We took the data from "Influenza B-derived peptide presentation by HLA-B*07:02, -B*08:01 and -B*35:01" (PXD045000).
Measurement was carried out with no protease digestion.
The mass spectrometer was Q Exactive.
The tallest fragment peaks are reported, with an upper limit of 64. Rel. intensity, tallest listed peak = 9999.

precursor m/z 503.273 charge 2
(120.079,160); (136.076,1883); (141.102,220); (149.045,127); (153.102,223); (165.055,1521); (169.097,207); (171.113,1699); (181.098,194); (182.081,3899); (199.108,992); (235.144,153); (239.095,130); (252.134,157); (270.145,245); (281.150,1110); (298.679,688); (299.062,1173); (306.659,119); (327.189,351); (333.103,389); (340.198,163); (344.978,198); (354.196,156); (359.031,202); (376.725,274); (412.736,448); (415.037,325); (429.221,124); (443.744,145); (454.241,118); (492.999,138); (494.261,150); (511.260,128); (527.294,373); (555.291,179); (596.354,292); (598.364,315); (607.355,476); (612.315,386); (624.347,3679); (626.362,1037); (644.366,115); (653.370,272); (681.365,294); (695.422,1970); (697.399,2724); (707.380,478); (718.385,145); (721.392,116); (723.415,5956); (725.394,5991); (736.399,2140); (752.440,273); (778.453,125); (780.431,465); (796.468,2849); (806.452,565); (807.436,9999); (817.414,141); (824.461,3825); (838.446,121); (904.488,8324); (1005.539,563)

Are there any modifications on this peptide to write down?
No, nothing to report.

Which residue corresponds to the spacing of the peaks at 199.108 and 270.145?
gap=71.037; residue=alanine (A); residue mass=71.037

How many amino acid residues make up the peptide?
Length: 9 residues.

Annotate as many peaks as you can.
- imm(Y), 136.076
- int(PA-CO), 141.102
- int(PA), 169.097
- a_2, 171.113
- b_2-H2O, 181.098
- y_1, 182.081
- b_2, 199.108
- b_3-H2O, 252.134
- b_3, 270.145
- b_8++, 412.736
- y_8-H2O++, 443.744
- parent-H2O++, 494.261
- y_6-H2O, 718.385
- y_6, 736.399
- a_8, 796.468
- b_8-H2O, 806.452
- y_7, 807.436
- b_8, 824.461
- y_8, 904.488
- parent, 1005.539

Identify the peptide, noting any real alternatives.
TPADGRIIY
Reliability: high, 95%

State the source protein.
Uncharacterized protein KIAA1143 (KIAA1143, Q96AT1), residues 89 to 97.

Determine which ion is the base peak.
Identity of m/z 807.436: y_7 - the last 7 residues (ADGRIIY), charge 1+.

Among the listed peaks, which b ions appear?
b2, b3 and b8.

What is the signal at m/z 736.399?
m/z 736.399 is due to y_6, that is, the last 6 residues (DGRIIY), charge 1+.